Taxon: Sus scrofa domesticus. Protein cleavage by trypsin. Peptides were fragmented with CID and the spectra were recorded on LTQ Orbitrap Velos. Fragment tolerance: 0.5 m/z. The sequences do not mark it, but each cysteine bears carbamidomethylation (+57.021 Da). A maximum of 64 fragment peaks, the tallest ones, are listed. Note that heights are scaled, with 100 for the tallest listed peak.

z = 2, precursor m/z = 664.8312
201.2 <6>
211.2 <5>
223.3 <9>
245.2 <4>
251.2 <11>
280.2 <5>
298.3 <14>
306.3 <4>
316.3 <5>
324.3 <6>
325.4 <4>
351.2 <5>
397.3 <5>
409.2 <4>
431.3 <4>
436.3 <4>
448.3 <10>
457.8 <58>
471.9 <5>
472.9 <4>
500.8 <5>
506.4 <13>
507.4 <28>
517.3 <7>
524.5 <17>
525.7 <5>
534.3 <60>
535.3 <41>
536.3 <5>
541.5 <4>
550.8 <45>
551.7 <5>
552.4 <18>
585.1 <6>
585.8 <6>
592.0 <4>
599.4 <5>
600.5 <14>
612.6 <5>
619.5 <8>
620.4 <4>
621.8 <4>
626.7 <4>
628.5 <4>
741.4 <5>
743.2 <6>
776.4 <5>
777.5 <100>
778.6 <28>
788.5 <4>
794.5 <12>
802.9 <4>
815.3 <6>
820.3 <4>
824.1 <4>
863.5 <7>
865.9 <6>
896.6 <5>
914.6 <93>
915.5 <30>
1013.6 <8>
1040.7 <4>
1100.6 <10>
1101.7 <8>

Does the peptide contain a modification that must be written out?
Negative.

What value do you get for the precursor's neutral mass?
(m/z − 1.00728) × 2 = 1327.648 Da.

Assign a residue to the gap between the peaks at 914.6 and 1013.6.
Gap: 99.0 | Match: valine (V) | Residue mass: 99.1

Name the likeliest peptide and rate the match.
EVSVHIESWSR (high, 99%)

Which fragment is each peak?
201.2 a2+, 211.2 b2-H2O+, 245.2 y2-NH3+, 298.3 b3-H2O+, 316.3 b3+, 397.3 b4-H2O+, 431.3 y3-NH3+, 448.3 y3+, 457.8 y7++, 507.4 y8++, 517.3 y4-H2O+, 534.3 b9++ or b5-H2O+, 550.8 y9++, 552.4 b5+, 600.5 y10++, 776.4 b7-H2O+, 777.5 y6+, 778.6 y6+ 13C, 794.5 b7+, 863.5 b8-H2O+, 896.6 y7-H2O+, 914.6 y7+, 915.5 y7+ 13C, 1013.6 y8+, 1100.6 y9+, 1101.7 y9+ 13C